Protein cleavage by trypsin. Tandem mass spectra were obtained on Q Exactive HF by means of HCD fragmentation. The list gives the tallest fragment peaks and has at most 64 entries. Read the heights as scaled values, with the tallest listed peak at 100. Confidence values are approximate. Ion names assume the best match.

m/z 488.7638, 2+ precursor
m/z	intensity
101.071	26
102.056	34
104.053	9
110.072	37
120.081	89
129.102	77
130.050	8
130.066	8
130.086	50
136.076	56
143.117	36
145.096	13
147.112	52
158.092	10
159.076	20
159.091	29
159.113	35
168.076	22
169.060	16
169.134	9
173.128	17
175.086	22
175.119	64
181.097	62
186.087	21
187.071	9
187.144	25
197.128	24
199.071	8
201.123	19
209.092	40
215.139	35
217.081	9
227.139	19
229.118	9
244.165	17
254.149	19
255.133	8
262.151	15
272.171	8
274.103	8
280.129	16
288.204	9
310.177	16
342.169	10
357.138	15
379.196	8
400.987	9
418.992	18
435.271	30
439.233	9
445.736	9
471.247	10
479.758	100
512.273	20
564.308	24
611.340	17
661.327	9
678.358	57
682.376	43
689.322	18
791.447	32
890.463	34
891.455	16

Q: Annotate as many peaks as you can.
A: y1 = 175.12, y2 = 288.20, y3 = 435.27, y4 = 564.31, y5 = 678.36, y6 = 791.45, b2 = 186.09, b6 = 689.32, y5-NH3 = 661.33, b2-H2O = 168.08, b2-NH3 = 169.06, a1 = 101.07, a2 = 158.09, p-H2O++ = 479.76, immonium E = 102.06, immonium F = 120.08

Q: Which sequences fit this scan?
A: QGINEFLR
Certainty: confident

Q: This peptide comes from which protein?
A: Protein disulfide-isomerase A6 (PDIA6, Q15084), residues 379 to 386.